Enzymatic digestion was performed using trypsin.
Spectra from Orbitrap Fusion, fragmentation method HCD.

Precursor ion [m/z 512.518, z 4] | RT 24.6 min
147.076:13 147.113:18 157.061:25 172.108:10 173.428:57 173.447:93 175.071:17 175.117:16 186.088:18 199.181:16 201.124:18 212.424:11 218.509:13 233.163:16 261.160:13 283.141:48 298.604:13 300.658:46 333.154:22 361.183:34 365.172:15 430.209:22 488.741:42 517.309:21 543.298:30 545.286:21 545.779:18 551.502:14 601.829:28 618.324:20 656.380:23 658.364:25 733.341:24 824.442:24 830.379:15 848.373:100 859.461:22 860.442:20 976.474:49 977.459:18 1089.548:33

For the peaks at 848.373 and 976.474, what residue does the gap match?
The gap equals 128.101 and corresponds to lysine (K), which has a residue mass of 128.095.

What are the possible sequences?
SSQPGQFIIIKN(+0.98)DEKGER
Reliability: confident
Next best: none

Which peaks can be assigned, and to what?
147.08 (a2), 157.06 (b2-H2O), 175.07 (b2), 175.12 (y1), 186.09 (int GQ), 233.16 (int FI-CO), 261.16 (int FI), 283.14 (int QPG), 300.66 (y5-H2O²⁺), 333.15 (int GQF), 361.18 (y3), 430.21 (int PGQF), 488.74 (y8²⁺), 545.29 (y9²⁺), 601.83 (y10²⁺), 618.32 (y5), 656.38 (int PGQFII), 658.36 (y11²⁺), 733.34 (y6), 824.44 (y14²⁺), 830.38 (y7-H2O), 848.37 (y7), 976.47 (y8), 1089.55 (y9)

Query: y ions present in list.
y1, y3, y5, y6, y7, y8, y9, y10, y11 and y14.